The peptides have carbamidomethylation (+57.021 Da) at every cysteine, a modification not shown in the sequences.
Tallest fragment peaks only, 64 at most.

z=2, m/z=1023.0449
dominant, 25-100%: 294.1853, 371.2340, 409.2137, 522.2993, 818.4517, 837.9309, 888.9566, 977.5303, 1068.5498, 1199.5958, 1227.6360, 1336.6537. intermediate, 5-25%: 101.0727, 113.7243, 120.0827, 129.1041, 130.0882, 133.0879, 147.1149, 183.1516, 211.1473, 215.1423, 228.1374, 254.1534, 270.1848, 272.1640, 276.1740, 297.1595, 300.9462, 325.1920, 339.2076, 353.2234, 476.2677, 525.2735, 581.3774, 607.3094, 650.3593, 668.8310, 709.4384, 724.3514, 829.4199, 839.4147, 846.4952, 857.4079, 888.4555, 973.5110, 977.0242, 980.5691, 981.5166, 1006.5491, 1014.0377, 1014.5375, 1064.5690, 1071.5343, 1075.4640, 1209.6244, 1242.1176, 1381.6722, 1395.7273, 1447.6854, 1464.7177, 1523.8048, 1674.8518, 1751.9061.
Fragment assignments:
147.1149: y(1) +K
294.1853: y(2) +F
409.2137: y(3) +D
522.2993: y(4) +L
650.3593: y(5) +Q
818.4517: y(7) +PA
981.5166: y(8) +Y
1068.5498: y(9) +S
1199.5958: y(10) +M
1336.6537: y(11) +H
668.8310: y(11)(2+)
1464.7177: y(12) +Q
1674.8518: y(14) +PL
837.9309: y(14)(2+)
888.4555: y(15)(2+) +T
973.5110: y(17)(2+) +GI
270.1848: b(3) +VGI
371.2340: b(4) +T
581.3774: b(6) +PL
709.4384: b(7) +Q
846.4952: b(8) +H
977.5303: b(9) +M
1064.5690: b(10) +S
1227.6360: b(11) +Y
1395.7273: b(13) +PA
1751.9061: b(16) +QLD
130.0882: y(1)-NH3
276.1740: y(2)-H2O
1447.6854: y(12)-NH3
724.3514: y(12)-NH3(2+)
829.4199: y(14)-NH3(2+)
353.2234: b(4)-H2O
1209.6244: b(11)-H2O
129.1041: a(2)
1014.0377: prec-H2O(2+)
1014.5375: prec-NH3(2+)
183.1516: internal-PL-CO
211.1473: internal-PL
215.1423: internal-IT
254.1534: internal-GIT-H2O
272.1640: internal-GIT
297.1595: internal-PAQ
339.2076: internal-PLQ
476.2677: internal-PLQH
525.2735: internal-PAQLD
607.3094: internal-PLQHM
101.0727: imm Q
120.0827: imm F
888.9566: y(15)(2+) isotope
What it could be: {"VGITPLQHMSYPAQLDFK": "near certain, 99%"}
Modifications: none; Calculated monoisotopic mass: 2044.0452 Da; Precursor error: +14.7 ppm; Backbone bonds with an ion: 14 of 17

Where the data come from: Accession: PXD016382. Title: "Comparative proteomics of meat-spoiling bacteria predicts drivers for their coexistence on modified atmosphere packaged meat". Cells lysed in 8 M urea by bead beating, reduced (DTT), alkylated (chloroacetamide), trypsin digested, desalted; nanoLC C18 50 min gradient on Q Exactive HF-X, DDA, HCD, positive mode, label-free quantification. Conditions of this sample: material: bacterial cells; medium: meat simulation medium; time: exponential growth phase. The protease here was trypsin. The instrument in this experiment was Q Exactive HF-X; ions were fragmented by HCD.